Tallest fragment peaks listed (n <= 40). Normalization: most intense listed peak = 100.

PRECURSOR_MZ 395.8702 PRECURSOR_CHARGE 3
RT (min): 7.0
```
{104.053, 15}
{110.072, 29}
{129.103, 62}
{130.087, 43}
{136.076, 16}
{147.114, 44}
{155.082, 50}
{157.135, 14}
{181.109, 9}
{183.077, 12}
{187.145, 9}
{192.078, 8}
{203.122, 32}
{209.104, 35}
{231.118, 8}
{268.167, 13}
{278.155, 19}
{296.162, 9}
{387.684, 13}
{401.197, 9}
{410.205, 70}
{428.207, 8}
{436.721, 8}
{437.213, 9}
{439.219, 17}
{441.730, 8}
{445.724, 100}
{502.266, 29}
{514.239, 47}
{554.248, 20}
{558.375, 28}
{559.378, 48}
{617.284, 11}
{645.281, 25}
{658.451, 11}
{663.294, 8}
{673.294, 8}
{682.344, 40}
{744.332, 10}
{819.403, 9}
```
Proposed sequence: [-17.0265]-QAIAHKDYEK
Match probability: 99%
Close rivals: nothing close
Monoisotopic mass: 1184.5826 Da; Mass error: +5.2 ppm; Cleavages seen: 7 of 9; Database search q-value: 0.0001; Protein's organism: Acididesulfobacillus acetoxydans; Order not fixed by the main ion series: Q1-A2, Y8-E9
Interpreted peaks: y1 +K 147.11, y3 +YE 439.22, y4 +D 554.25, y5 +K 682.34, y6 +H 819.40, y6++ 410.21, y7++ +A 445.72, y8++ +I 502.27, b2 +[-17.0265]-QA 183.08, b3 +I 296.16, y1-H2O 129.10, y1-NH3 130.09, y6-H2O++ 401.20, y7-H2O++ 436.72, y7-NH3++ 437.21, b3-H2O 278.16, a2 155.08, a3 268.17, AH-CO internal 181.11, AH internal 209.10, Imm-H 110.07, Imm-Y 136.08

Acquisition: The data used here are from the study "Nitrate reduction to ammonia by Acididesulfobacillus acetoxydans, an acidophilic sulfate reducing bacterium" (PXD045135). Organism of origin: Acididesulfobacillus acetoxydans. Sample conditions: strain: DSM 29876; material: cells; medium: anoxic basal medium with glycerol and yeast extract; time: mid-exponential phase; treatment: nitrate as electron acceptor (20 mM nitrate). Digested with trypsin. The measurements used Orbitrap Exploris 480 as the mass spectrometer and HCD for fragmentation.